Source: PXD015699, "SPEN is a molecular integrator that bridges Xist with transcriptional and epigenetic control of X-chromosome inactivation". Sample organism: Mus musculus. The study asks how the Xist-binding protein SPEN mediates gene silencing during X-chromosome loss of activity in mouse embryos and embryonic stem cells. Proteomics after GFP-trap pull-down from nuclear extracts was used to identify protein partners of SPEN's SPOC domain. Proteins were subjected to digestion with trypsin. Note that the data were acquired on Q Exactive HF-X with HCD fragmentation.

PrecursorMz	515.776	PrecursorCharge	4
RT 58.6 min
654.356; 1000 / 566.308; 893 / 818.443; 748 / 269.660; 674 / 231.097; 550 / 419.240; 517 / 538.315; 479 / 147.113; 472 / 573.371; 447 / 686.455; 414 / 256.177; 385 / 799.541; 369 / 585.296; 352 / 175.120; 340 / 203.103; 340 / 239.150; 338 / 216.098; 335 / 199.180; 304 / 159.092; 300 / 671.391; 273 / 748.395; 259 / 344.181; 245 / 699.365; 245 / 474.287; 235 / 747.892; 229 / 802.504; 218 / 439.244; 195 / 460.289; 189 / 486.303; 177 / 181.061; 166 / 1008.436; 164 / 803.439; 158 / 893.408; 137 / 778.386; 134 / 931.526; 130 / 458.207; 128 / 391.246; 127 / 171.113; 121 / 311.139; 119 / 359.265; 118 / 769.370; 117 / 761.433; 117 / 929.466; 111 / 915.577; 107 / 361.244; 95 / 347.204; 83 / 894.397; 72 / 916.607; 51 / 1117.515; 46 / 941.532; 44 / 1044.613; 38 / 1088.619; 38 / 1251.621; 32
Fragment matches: 147.113 is y1 | 359.265 is y3 | 474.287 is y4 | 802.504 is y7 | 915.577 is y8 | 699.365 is y12 2+ | 747.892 is y13 2+ | 256.177 is b2 | 419.240 is b3 | 566.308 is b4 | 778.386 is b6 | 893.408 is b7 | 1008.436 is b8 | 239.150 is b2-NH3 | 391.246 is a3 | 538.315 is a4 | 748.395 is y13 2+ iso1
First choice: VRYFPDDDHLSLKDLVK
Confidence: 0.99
Could also be: none
Mods: none | Explained intensity: 36% | Backbone bonds with an ion: 12 of 16 | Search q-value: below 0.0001 | Organism: Mus musculus | Measured neutral mass: 2059.075 Da